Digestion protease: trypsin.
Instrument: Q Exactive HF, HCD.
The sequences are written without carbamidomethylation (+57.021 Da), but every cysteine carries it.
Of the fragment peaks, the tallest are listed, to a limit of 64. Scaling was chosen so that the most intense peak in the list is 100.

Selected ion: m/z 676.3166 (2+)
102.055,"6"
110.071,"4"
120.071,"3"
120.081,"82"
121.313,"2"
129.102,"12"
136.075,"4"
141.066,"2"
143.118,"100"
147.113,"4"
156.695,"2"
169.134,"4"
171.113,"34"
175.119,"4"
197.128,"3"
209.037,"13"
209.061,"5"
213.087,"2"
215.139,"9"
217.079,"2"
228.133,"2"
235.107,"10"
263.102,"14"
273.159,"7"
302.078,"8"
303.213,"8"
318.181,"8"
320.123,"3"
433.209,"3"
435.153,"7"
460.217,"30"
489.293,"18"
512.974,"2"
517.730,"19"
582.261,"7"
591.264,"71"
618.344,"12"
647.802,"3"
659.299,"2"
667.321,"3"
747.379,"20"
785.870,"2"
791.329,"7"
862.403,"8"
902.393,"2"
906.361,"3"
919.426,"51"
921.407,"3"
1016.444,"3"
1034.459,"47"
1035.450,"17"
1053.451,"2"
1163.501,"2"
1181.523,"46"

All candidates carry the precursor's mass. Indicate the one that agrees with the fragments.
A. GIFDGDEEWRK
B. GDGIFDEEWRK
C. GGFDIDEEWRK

Option A, GIFDGDEEWRK. Match counts for b and y ions: 15 for A, 7 for B and 7 for C.

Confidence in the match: 99%
Peak identities: imm E (102.055), imm F (120.081), y1-H2O+ (129.102), a2+ (143.118), y1+ (147.113), b2+ (171.113), internal-FD-CO (235.107), internal-FD (263.102), y2+ (303.213), b3+ (318.181), internal-FDG (320.123), b4+ (433.209), internal-FDGD (435.153), y7++ (460.217), y3+ (489.293), y8++ (517.730), y9-H2O++ (582.261), y9++ (591.264), y10++ (647.802), y5+ (747.379), y6+ (862.403), y7-NH3+ (902.393), y7+ (919.426), y8-H2O+ (1016.444), y8+ (1034.459), y9-H2O+ (1163.501), y9+ (1181.523)